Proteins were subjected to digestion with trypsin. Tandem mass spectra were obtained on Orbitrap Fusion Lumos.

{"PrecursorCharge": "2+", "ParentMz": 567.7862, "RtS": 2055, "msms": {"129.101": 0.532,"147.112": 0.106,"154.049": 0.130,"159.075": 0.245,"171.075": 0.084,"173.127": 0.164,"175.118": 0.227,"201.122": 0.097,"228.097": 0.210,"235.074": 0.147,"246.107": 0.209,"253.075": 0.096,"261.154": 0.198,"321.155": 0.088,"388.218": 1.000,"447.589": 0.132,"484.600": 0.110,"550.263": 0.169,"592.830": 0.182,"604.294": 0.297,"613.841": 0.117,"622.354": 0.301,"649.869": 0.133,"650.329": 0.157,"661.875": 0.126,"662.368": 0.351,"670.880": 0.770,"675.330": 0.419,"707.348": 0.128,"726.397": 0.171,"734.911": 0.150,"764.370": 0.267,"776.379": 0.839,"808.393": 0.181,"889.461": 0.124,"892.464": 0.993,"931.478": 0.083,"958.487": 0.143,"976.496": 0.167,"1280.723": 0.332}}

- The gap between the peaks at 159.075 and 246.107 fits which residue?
  Spacing 87.032 -> serine (S), residue mass 87.032.

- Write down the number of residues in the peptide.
  The peptide is 12 residues long.

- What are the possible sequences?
  SASLTASEPGSK (0.99)

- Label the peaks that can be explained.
  * 129.101 = y1-H2O
* 147.112 = y1
* 159.075 = b2
* 228.097 = b3-H2O
* 246.107 = b3
* 388.218 = y4
* 604.294 = y6
* 675.330 = y7
* 776.379 = y8
* 889.461 = y9
* 958.487 = y10-H2O
* 976.496 = y10